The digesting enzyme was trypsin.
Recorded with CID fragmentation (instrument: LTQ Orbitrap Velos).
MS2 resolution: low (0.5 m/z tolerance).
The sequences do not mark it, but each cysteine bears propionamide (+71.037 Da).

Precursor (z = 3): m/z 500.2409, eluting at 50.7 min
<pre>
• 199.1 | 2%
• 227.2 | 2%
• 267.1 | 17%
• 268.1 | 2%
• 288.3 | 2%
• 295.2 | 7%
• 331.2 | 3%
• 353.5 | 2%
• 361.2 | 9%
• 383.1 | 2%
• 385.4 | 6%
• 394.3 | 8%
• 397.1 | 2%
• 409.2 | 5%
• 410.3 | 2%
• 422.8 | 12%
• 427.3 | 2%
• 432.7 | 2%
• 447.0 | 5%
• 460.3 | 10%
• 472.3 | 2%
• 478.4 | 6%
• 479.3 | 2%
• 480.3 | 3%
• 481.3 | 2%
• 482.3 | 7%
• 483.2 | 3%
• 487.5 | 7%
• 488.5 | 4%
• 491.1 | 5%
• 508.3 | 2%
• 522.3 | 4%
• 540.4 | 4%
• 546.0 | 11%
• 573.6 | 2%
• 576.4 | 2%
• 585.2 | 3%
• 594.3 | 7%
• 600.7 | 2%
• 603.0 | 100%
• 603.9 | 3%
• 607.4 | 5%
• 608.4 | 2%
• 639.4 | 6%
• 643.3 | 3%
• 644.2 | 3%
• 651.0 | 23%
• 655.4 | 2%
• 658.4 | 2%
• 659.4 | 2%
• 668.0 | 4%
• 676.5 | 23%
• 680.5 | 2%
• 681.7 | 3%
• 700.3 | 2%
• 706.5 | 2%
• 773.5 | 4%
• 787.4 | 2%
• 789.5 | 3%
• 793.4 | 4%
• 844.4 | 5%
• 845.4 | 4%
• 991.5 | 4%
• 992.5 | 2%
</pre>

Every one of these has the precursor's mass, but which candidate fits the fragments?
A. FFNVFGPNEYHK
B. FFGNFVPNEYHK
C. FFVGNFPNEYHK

It's A: FFNVFGPNEYHK.

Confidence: very strong, 99%
Peak labels: [(267.1, "y(2)-NH3 or a(2)"), (295.2, "b(2)"), (394.3, "y(6)++"), (409.2, "b(3)"), (410.3, "b(3) M+1"), (422.8, "y(7)++"), (480.3, "a(4)"), (508.3, "b(4)"), (546.0, "y(9)++"), (576.4, "y(4)"), (603.0, "y(10)++"), (676.5, "y(11)++"), (787.4, "y(6)"), (844.4, "y(7)"), (845.4, "y(7) M+1"), (991.5, "y(8)"), (992.5, "y(8) M+1")]